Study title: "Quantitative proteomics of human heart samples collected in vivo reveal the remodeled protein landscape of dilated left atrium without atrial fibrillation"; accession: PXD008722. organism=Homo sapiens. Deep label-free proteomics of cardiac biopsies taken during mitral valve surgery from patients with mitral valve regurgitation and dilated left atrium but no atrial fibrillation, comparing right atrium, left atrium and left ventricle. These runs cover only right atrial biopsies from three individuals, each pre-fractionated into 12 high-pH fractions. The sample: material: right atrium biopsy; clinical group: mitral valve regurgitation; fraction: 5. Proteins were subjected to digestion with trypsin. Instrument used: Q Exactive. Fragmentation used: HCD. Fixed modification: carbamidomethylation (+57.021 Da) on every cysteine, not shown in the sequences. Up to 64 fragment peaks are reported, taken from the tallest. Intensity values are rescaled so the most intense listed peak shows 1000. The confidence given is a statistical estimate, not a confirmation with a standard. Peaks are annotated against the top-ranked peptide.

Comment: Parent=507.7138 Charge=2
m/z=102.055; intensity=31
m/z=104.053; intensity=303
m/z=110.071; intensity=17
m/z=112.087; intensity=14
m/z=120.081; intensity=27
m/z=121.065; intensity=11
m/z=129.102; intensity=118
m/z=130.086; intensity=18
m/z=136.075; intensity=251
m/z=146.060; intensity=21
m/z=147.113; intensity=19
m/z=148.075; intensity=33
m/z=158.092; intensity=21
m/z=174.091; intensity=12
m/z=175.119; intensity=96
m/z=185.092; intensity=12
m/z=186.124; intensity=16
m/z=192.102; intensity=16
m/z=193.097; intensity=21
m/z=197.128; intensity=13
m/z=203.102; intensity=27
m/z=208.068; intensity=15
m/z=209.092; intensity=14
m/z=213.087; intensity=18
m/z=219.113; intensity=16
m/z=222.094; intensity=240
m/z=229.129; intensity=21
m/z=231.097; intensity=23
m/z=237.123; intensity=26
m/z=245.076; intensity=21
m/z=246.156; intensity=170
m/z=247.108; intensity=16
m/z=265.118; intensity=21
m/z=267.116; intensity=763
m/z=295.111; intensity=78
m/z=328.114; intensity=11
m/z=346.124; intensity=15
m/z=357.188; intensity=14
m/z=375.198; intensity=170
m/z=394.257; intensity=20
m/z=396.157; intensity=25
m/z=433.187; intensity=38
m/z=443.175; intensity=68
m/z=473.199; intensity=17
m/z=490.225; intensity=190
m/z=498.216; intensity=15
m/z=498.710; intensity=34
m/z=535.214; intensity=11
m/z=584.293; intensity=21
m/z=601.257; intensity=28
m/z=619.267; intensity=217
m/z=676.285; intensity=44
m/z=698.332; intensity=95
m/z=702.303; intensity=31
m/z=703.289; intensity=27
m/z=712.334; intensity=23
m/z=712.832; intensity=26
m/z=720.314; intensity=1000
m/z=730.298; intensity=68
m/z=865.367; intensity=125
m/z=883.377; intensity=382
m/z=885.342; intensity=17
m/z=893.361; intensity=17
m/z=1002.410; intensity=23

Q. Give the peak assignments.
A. 102.055 [imm(E)]; 104.053 [imm(M)]; 112.087 [imm(R-NH3)]; 136.075 [imm(Y)]; 158.092 [y1-NH3]; 175.119 [y1]; 203.102 [internal-TE-CO]; 213.087 [internal-TE-H2O]; 229.129 [y2-NH3]; 231.097 [internal-TE]; 237.123 [internal-YT-CO]; 245.076 [internal-ED]; 246.156 [y2]; 247.108 [internal-YT-H2O]; 265.118 [internal-YT]; 267.116 [a2]; 295.111 [b2]; 328.114 [internal-TED-H2O]; 346.124 [internal-TED]; 357.188 [y3-H2O]; 375.198 [y3]; 396.157 [b3]; 433.187 [y7-H2O 2+]; 473.199 [y4-NH3]; 490.225 [y4]; 498.710 [parent-H2O 2+]; 601.257 [y5-H2O]; 619.267 [y5]; 702.303 [y6-H2O]; 703.289 [y6-NH3]; 720.314 [y6]; 865.367 [y7-H2O]; 883.377 [y7]

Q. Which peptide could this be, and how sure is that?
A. MYTEDEAR
Confidence in the match: 99%

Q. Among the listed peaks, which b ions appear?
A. b2 and b3.

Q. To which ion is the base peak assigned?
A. The signal at m/z 720.314 corresponds to y6, namely the last 6 residues (TEDEAR), charge 1+.